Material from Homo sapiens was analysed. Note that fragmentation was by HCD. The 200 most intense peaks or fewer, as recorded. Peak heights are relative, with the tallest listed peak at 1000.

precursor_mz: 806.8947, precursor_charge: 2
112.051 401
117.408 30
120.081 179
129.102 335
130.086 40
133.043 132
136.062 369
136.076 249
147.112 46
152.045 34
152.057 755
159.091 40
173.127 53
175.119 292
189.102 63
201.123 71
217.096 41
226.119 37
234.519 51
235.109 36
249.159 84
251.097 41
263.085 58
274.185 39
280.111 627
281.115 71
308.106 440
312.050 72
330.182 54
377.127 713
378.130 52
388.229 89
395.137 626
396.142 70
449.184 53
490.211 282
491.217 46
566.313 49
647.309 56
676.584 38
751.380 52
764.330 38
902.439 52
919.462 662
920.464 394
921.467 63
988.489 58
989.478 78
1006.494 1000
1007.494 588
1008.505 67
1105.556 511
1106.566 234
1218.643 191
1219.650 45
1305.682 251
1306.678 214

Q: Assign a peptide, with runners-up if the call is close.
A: C[+57.0215]FSLVSPASFENVR
Posterior probability: 0.99

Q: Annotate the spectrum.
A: 175.119: y1, 274.185: y2, 388.229: y3, 751.380: y6, 919.462: y8, 1006.494: y9, 1105.556: y10, 1218.643: y11, 1305.682: y12, 308.106: b2, 395.137: b3, 647.309: y5-NH3, 902.439: y8-NH3, 988.489: y9-H2O, 989.478: y9-NH3, 377.127: b3-H2O, 490.211: b4-H2O, 133.043: a1, 280.111: a2, 173.127: internal-SL-CO, 201.123: internal-SL, 217.096: internal-FS-H2O, 235.109: internal-FS, 120.081: imm(F), 281.115: a2 M+1, 378.130: b3-H2O M+1, 396.142: b3 M+1, 491.217: b4-H2O M+1, 920.464: y8 M+1, 921.467: y8 M+2, 1007.494: y9 M+1, 1008.505: y9 M+2, 1106.566: y10 M+1, 1219.650: y11 M+1, 1306.678: y12 M+1

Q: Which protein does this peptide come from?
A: Ras-related C3 botulinum toxin substrate 1 (RAC1, P63000), residues 81 to 94 (shared; other genes: 1).